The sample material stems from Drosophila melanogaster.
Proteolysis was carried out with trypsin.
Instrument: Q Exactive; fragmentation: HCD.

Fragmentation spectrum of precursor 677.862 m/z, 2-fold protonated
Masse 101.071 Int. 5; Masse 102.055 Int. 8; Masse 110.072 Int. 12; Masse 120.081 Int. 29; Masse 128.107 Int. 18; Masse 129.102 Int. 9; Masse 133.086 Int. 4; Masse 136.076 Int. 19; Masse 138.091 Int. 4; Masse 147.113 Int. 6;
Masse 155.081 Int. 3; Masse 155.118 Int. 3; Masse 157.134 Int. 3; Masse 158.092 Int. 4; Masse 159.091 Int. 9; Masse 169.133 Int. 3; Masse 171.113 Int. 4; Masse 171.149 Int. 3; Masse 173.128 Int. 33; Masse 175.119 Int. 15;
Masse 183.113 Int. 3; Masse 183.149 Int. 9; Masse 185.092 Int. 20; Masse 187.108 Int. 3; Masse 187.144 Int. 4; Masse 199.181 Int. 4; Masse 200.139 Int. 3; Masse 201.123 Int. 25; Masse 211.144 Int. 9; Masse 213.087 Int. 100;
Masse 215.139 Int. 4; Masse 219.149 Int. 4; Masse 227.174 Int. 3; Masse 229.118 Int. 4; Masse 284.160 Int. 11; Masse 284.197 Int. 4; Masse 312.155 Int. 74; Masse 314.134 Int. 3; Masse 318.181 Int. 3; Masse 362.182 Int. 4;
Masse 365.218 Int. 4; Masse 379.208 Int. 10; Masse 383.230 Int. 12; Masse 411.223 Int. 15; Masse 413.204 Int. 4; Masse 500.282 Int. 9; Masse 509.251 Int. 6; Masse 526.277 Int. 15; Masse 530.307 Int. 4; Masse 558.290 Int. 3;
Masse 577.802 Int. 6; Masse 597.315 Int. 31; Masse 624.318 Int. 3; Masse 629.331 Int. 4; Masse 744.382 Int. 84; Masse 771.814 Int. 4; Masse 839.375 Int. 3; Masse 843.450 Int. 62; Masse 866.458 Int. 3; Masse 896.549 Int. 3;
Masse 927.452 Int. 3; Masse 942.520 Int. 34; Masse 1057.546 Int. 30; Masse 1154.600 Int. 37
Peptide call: VTPDVVFAFGFR
Confidence in the match: 0.99
Calculated monoisotopic mass: 1353.7081 Da | Share of listed intensity explained: 74% | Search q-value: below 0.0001 | Source protein: 40S ribosomal protein S24 (RpS24, Q9W229) | Location: 51-62 | Neutral mass: 1353.709 Da
Annotation:
Masse 101.071 Int. 5 "n/a"; Masse 102.055 Int. 8 "n/a"; Masse 110.072 Int. 12 "n/a"; Masse 120.081 Int. 29 "imm F"; Masse 128.107 Int. 18 "n/a"; Masse 129.102 Int. 9 "n/a"; Masse 133.086 Int. 4 "n/a"; Masse 136.076 Int. 19 "n/a"; Masse 138.091 Int. 4 "n/a"; Masse 147.113 Int. 6 "n/a";
Masse 155.081 Int. 3 "n/a"; Masse 155.118 Int. 3 "n/a"; Masse 157.134 Int. 3 "n/a"; Masse 158.092 Int. 4 "y1-17"; Masse 159.091 Int. 9 "n/a"; Masse 169.133 Int. 3 "n/a"; Masse 171.113 Int. 4 "n/a"; Masse 171.149 Int. 3 "n/a"; Masse 173.128 Int. 33 "a2"; Masse 175.119 Int. 15 "y1";
Masse 183.113 Int. 3 "b2-18"; Masse 183.149 Int. 9 "n/a"; Masse 185.092 Int. 20 "int(PD-28)"; Masse 187.108 Int. 3 "n/a"; Masse 187.144 Int. 4 "n/a"; Masse 199.181 Int. 4 "n/a"; Masse 200.139 Int. 3 "n/a"; Masse 201.123 Int. 25 "b2"; Masse 211.144 Int. 9 "n/a"; Masse 213.087 Int. 100 "int(PD)";
Masse 215.139 Int. 4 "n/a"; Masse 219.149 Int. 4 "n/a"; Masse 227.174 Int. 3 "n/a"; Masse 229.118 Int. 4 "n/a"; Masse 284.160 Int. 11 "n/a"; Masse 284.197 Int. 4 "n/a"; Masse 312.155 Int. 74 "int(PDV)"; Masse 314.134 Int. 3 "int(TPD)"; Masse 318.181 Int. 3 "int(VFA)"; Masse 362.182 Int. 4 "y3-17";
Masse 365.218 Int. 4 "n/a"; Masse 379.208 Int. 10 "y3"; Masse 383.230 Int. 12 "n/a"; Masse 411.223 Int. 15 "int(PDVV)"; Masse 413.204 Int. 4 "b4"; Masse 500.282 Int. 9 "n/a"; Masse 509.251 Int. 6 "y4-17"; Masse 526.277 Int. 15 "y4"; Masse 530.307 Int. 4 "n/a"; Masse 558.290 Int. 3 "int(PDVVF)";
Masse 577.802 Int. 6 "y10^2+"; Masse 597.315 Int. 31 "y5"; Masse 624.318 Int. 3 "n/a"; Masse 629.331 Int. 4 "int(PDVVFA)"; Masse 744.382 Int. 84 "y6"; Masse 771.814 Int. 4 "n/a"; Masse 839.375 Int. 3 "n/a"; Masse 843.450 Int. 62 "y7"; Masse 866.458 Int. 3 "n/a"; Masse 896.549 Int. 3 "n/a";
Masse 927.452 Int. 3 "n/a"; Masse 942.520 Int. 34 "y8"; Masse 1057.546 Int. 30 "y9"; Masse 1154.600 Int. 37 "y10"